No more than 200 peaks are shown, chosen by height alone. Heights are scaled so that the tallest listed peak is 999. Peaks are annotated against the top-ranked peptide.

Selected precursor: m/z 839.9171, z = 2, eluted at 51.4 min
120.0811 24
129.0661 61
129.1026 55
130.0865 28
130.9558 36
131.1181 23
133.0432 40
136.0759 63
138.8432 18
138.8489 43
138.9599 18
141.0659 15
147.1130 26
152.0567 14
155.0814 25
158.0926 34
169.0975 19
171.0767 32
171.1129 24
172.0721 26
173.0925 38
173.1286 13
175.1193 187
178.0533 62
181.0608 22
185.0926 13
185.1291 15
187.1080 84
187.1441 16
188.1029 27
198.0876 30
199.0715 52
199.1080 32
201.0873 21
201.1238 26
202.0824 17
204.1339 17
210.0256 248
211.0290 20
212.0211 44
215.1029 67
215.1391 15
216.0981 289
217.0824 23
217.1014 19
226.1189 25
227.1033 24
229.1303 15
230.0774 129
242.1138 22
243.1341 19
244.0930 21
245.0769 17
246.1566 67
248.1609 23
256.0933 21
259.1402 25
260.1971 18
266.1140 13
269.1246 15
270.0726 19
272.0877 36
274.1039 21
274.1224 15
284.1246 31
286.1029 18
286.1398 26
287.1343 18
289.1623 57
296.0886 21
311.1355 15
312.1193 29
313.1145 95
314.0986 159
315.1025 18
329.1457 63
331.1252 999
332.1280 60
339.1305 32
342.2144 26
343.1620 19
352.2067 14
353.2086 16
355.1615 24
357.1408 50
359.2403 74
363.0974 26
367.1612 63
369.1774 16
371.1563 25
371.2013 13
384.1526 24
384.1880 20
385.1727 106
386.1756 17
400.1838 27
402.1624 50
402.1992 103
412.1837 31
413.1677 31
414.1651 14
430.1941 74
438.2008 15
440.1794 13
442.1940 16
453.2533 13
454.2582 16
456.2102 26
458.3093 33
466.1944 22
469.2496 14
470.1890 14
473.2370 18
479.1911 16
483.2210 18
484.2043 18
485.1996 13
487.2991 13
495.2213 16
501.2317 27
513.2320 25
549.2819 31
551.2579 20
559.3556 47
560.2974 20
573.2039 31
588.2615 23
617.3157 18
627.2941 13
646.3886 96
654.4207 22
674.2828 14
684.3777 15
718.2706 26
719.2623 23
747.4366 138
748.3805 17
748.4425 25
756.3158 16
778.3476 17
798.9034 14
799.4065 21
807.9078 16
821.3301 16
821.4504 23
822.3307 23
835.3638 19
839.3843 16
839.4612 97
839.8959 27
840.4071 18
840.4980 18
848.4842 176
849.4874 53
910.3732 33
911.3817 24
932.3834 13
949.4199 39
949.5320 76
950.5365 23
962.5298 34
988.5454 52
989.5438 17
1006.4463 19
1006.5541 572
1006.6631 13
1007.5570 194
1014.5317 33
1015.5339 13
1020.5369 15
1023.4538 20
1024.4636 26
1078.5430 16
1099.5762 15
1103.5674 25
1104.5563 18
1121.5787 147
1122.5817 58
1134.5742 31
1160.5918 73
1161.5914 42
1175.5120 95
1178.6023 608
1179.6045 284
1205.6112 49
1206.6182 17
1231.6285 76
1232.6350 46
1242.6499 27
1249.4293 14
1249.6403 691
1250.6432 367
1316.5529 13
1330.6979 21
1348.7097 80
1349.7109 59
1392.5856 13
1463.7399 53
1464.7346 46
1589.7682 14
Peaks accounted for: 129.0661 int(AG); 158.0926 y1-NH3; 171.1129 int(VA); 173.1286 int(TV-CO); 175.1193 y1; 185.1291 int(LA); 187.1080 int(DV-CO); 188.1029 a2; 198.0876 b2-H2O; 199.0715 b2-NH3; 201.1238 int(TV); 202.0824 int(ND-CO); 215.1029 int(DV); 216.0981 b2; 217.1014 b2+i; 229.1303 y2-NH3; 230.0774 int(ND); 244.0930 int(AGD); 246.1566 y2; 256.0933 int(DGT-H2O); 274.1039 int(DGT); 286.1398 int(DVA); 313.1145 b3-H2O; 314.0986 b3-NH3; 315.1025 b3-NH3+i; 329.1457 int(NDV); 331.1252 b3; 332.1280 b3+i; 342.2144 y3-NH3; 343.1620 int(DVAG); 359.2403 y3; 400.1838 int(NDVA); 402.1992 a4; 412.1837 b4-H2O; 413.1677 b4-NH3; 430.1941 b4; 458.3093 y4; 473.2370 a5; 483.2210 b5-H2O; 484.2043 b5-NH3; 501.2317 b5; 559.3556 y5; 646.3886 y6; 747.4366 y7; 748.4425 y7+i; 848.4842 y8; 849.4874 y8+i; 949.5320 y9; 950.5365 y9+i; 988.5454 y10-H2O; 989.5438 y10-H2O+i; 1006.5541 y10; 1007.5570 y10+i; 1103.5674 y11-H2O; 1104.5563 y11-NH3; 1121.5787 y11; 1122.5817 y11+i; 1160.5918 y12-H2O; 1161.5914 y12-H2O+i; 1178.6023 y12; 1179.6045 y12+i; 1231.6285 y13-H2O; 1232.6350 y13-H2O+i; 1249.6403 y13; 1250.6432 y13+i; 1330.6979 y14-H2O; 1348.7097 y14; 1349.7109 y14+i; 1463.7399 y15; 1464.7346 y15+i
First choice: TNDVAGDGTTTSTVLAR
How sure: almost certain, 99%
Could also be: none
Modified residues: none | Monoisotopic mass: 1677.8170 Da | Share of listed intensity explained: 68% | Bond coverage: 15 of 16 | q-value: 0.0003 | Observed mass: 1677.820 Da | Residues the ladder does not order: T1-N2

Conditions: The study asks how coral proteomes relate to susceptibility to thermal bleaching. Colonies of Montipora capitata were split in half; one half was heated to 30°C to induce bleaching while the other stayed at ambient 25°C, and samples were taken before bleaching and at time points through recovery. Experimental condition: organism: Montipora capitata; material: coral tissue and skeletal matrix. Protease: trypsin. Measured on Q Exactive (HCD).